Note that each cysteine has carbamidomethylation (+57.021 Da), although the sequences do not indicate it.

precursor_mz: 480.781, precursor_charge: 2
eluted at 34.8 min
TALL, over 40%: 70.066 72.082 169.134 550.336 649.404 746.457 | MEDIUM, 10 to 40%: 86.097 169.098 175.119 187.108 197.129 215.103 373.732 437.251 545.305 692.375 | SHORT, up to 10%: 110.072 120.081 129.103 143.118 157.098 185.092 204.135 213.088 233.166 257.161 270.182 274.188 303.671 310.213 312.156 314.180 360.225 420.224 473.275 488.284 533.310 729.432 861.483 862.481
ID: VDPVLYVR
Chance of being right: 99%
Alternative assignments: nothing close
Modifications: none
Formula: C45H73N11O12
Explained intensity: 87%
Backbone bonds with an ion: 7 of 7
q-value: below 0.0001
Neutral mass: 959.547 Da
Residues whose order the peaks leave open: none
Fragment assignments:
imm. P	70.066
imm. V	72.082
imm. L/I	86.097
int PV-CO	169.134
y1	175.119
int DP-CO	185.092
a2	187.108
int PV	197.129
int DP	213.088
b2	215.103
y2-NH3	257.161
y2	274.188
int PVL	310.213
b3	312.156
y6²⁺	373.732
y3-NH3	420.224
y3	437.251
int PVLY	473.275
y4-NH3	533.310
y4	550.336
y5	649.404
y6-NH3	729.432
y6	746.457
y7	861.483
Likely co-fragmented peptide: VGLFGGAGVGK, charge 2, m/z 481.28; its peaks: b2 157.098, y2 204.135, b3 270.182, y4 360.225, y6 488.284, y7 545.305, y8 692.375, y10 862.481

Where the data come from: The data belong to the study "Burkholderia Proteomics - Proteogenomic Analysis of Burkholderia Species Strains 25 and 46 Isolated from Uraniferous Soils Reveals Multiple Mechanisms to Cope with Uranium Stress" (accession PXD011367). organism=Burkholderia sp. H5.7(2011). Experimental condition: strain: SRS-46; genome: SAMN08567954; material: cells; treatment: untreated (no uranium); dose: 0 µM uranium; time: 1 day; medium: 4 M medium with 0.04% yeast extract. The proteins had been digested by trypsin. Mass spectrometer: Q Exactive.